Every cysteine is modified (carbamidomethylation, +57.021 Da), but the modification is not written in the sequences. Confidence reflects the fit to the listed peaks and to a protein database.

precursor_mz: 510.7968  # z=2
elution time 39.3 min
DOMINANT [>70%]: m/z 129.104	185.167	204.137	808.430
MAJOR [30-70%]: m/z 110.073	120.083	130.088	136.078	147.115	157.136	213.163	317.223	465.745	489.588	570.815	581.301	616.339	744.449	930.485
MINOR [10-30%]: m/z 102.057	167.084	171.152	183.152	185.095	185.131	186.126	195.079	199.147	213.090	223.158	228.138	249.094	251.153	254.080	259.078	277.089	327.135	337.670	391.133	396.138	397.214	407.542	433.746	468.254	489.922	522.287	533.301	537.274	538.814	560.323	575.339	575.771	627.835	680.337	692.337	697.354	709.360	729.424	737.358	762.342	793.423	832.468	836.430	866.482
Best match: LVVQGTFEK
Reliability: 0.98
Other candidates: none found
Modified residues: none
Chemical formula: C47H77N11O14
Monoisotopic mass: 1019.5651 Da
Precursor error: +13.6 ppm
Share of listed intensity explained: 29%
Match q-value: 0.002
Protein match: Class A sortase (RAK27_02990, A0AAW9JVV5)
Location: 214-222
Measured neutral mass: 1019.579 Da
Residues whose order the peaks leave open: L1-V2, G5-E8
Ion assignments:
Imm-E: 102.06
Imm-F: 120.08
y(1)-H2O: 129.10
y(1)-NH3: 130.09
y(1): 147.12
a(2): 185.17
b(2): 213.16
y(5): 581.30
y(6)-NH3: 692.34
y(6): 709.36
y(7): 808.43

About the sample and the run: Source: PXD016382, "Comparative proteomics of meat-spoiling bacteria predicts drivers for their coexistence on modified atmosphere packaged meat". Conditions of this sample: material: bacterial cells; medium: meat simulation medium; time: exponential growth phase. Protein digestion was performed with trypsin. Instrument: Q Exactive HF-X, HCD.